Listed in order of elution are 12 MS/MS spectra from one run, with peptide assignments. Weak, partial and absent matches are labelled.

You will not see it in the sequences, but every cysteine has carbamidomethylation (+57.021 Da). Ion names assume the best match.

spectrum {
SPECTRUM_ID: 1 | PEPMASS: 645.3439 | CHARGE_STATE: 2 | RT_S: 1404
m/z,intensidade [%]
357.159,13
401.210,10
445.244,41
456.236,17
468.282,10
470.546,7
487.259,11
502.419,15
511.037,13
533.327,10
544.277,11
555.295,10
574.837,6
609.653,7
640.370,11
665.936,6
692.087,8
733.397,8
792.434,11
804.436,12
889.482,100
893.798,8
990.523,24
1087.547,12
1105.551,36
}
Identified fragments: 533.327 y5; 792.434 y7 +CV; 889.482 y8 +P; 445.244 y8 2+; 990.523 y9 +T; 1105.551 y10 +D; 401.210 b4; 487.259 y9-NH3 2+; 1087.547 y10-H2O; 544.277 y10-H2O 2+; 357.159 int. PCV; 555.295 int. PCVVV
Shortlist:
- LADTPCVVVTSK (90%)
Modified residues: only the fixed ones
Matched intensity: 69%
Cleavages seen: 5 of 11
Neutral mass: 1288.673 Da

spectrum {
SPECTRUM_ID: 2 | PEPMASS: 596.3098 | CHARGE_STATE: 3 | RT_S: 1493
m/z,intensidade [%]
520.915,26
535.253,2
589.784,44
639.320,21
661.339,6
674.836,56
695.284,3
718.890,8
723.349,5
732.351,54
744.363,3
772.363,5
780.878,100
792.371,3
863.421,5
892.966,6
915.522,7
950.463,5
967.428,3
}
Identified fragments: 589.784 y10 2+; 639.320 y11 2+ +V; 674.836 y12 2+ +A; 732.351 y13 2+ +D; 780.878 y14 2+ +P; 723.349 y13-H2O 2+; 772.363 y14-NH3 2+
Shortlist:
- LLPDAVGTTCGERLER (90%)
Modified residues: only the fixed ones
Matched intensity: 79%
Cleavages seen: 5 of 15
Neutral mass: 1785.908 Da

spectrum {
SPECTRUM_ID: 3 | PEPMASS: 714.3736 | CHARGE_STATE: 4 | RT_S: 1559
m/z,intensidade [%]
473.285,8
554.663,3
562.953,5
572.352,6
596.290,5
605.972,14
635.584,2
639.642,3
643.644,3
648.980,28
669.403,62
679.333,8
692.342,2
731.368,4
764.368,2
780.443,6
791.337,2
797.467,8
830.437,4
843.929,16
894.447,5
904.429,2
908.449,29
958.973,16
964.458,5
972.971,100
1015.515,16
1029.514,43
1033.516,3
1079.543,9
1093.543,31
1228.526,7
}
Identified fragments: 473.285 y4; 572.352 y5 +V; 669.403 y6 +P; 797.467 y7 +Q; 731.368 b12 2+; 843.929 b14 2+ +PQ; 562.953 b14 3+; 908.449 b15 2+ +E; 605.972 b15 3+; 972.971 b16 2+ +E; 648.980 b16 3+; 1029.514 b17 2+ +L; 1093.543 b18 2+ +Q; 780.443 y7-NH3; 964.458 b16-NH3 2+
Shortlist:
- [Gln->pyro-Glu]-QNHTYRPNRPLTPQEELQPVGQIR (90%)
Modified residues: cyclisation to pyroglutamate on the N-terminus
Matched intensity: 80%
Cleavages seen: 8 of 23
Neutral mass: 2853.465 Da

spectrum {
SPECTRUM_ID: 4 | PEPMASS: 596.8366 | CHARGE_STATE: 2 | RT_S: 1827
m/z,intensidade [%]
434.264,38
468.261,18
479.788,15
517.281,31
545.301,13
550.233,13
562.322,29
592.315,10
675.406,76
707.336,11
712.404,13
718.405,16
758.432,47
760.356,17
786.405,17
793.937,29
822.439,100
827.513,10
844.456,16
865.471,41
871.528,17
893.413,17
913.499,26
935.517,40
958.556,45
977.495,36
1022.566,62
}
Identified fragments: 434.264 y4; 562.322 y5 +Q; 675.406 y6 +L; 822.439 y7 +M[Oxidation]; 935.517 y8 +L; 468.261 y8 2+; 1022.566 y9 +S; 545.301 y5-NH3; 871.528 y8-CH4SO; 958.556 y9-CH4SO
Shortlist:
- GLSLM[Oxidation]LQSISK (99%)
Modified residues: oxidation on M5
Matched intensity: 54%
Cleavages seen: 6 of 10
Neutral mass: 1191.659 Da

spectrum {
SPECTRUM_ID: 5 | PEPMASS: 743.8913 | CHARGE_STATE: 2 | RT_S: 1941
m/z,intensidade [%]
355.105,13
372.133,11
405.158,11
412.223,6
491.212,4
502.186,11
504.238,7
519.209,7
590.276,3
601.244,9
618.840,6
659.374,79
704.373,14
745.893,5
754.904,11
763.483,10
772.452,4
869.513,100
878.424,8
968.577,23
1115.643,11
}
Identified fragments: 659.374 y7; 772.452 y8 +I; 869.513 y9 +P; 968.577 y10 +V; 1115.643 y11 +F; 372.133 b3 +NPC; 519.209 b4 +F; 355.105 b3-NH3; 601.244 b5-NH3; 405.158 int. PCF
Shortlist:
- NPCFVPIPGSGLTK (90%)
Modified residues: only the fixed ones
Matched intensity: 76%
Cleavages seen: 5 of 13
Neutral mass: 1485.768 Da

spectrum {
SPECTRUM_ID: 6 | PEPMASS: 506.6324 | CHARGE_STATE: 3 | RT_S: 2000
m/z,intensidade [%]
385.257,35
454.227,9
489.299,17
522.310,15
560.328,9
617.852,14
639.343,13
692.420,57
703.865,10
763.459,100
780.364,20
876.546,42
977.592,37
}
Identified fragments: 385.257 y3 +PLR; 522.310 y4 +H; 692.420 y6 +GL; 763.459 y7 +A; 876.546 y8 +I; 977.592 y9 +T; 489.299 y9 2+; 617.852 y12 2+ +DAA
Shortlist:
- AVLDAATIAGLHPLR (99%)
Modified residues: none
Matched intensity: 84%
Cleavages seen: 7 of 14
Neutral mass: 1516.875 Da

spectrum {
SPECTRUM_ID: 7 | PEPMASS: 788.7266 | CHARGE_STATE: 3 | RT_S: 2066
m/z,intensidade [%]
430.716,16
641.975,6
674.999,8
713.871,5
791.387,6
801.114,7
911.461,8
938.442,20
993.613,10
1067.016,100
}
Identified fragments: 430.716 y7 2+; 713.871 y12 2+; 938.442 b7; 1067.016 b17 2+
Shortlist:
- INDRYEFPLQLDLDREDGR (60%)
Neutral mass: 2363.158 Da

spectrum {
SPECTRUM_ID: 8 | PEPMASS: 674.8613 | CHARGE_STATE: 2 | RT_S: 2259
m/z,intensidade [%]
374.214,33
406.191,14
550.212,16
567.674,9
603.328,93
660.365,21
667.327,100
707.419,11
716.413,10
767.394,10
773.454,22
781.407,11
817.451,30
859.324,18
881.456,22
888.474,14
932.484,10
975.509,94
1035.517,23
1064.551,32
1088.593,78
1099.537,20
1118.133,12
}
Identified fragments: 660.365 y6; 773.454 y7 +I; 888.474 y8 +D; 975.509 y9 +S; 1088.593 y10 +L; 374.214 b3 +M[Oxidation]LL
Shortlist:
- M[Oxidation]LLSDIGIDLSR (90%)
Modified residues: oxidation on M1
Matched intensity: 37%
Cleavages seen: 5 of 11
Neutral mass: 1347.708 Da

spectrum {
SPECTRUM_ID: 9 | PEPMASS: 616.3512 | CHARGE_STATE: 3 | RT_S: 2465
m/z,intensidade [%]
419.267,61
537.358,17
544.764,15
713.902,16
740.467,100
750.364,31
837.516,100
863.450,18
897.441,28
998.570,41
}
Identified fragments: 740.467 y6; 837.516 y7 +P; 419.267 y7 2+; 750.364 b6; 863.450 b7 +I
Shortlist:
- YTDKELIFPPELLLR (90%)
Modified residues: none
Matched intensity: 73%
Cleavages seen: 4 of 14
Neutral mass: 1846.032 Da

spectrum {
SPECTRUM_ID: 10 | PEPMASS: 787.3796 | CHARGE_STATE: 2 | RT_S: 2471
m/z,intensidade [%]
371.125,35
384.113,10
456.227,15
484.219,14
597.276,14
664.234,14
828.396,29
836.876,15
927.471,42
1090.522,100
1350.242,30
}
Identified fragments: 828.396 y6; 927.471 y7 +V; 1090.522 y8 +Y; 484.219 b5; 456.227 a5
Shortlist:
- [Gln->pyro-Glu]-QAMGIYVTNYQFR (90%)
Modified residues: cyclisation to pyroglutamate on the N-terminus
Matched intensity: 63%
Cleavages seen: 3 of 12
Neutral mass: 1572.745 Da

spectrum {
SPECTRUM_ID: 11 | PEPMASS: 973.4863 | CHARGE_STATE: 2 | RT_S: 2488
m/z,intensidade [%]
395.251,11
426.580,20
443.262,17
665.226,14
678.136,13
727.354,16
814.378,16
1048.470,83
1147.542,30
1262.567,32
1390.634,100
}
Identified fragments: 727.354 y5; 814.378 y6 +S; 1048.470 y8 +YA; 1147.542 y9 +V; 1262.567 y10 +D; 1390.634 y11 +Q
Shortlist:
- LTDLLQDVYASYPEYR (90%)
Modified residues: none
Matched intensity: 79%
Cleavages seen: 6 of 15
Neutral mass: 1944.958 Da

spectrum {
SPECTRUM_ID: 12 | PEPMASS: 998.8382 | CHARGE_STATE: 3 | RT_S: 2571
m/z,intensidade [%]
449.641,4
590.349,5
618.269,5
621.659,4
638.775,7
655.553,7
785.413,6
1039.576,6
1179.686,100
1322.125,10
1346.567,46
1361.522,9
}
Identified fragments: 785.413 y6; 1179.686 y10; 590.349 y10 2+; 618.269 b5; 1346.567 b12
Shortlist:
- AVYHM[Oxidation]PTTENDAPTASIPLALQSLFYK (60%)
Neutral mass: 2993.493 Da

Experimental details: Source species: Arabidopsis thaliana. In vivo substrate trapping of the chloroplast chaperone CLPC1 in Arabidopsis thaliana. Rosette leaf extracts from plants expressing STREPII-tagged CLPC1 wild type or a Walker B trap mutant were affinity purified and analysed by gel-slice LC-MS/MS to find enriched interactors. Strep-Tactin XT affinity purification, SDS-PAGE, 6 gel slices per lane, in-gel trypsin digestion, nanoLC C18 100 min gradient, Q Exactive data-dependent MS/MS. Sample conditions: material: rosette leaf, StrepTactin affinity eluate. The proteins were cleaved with trypsin. The experiment used Q Exactive as its mass spectrometer.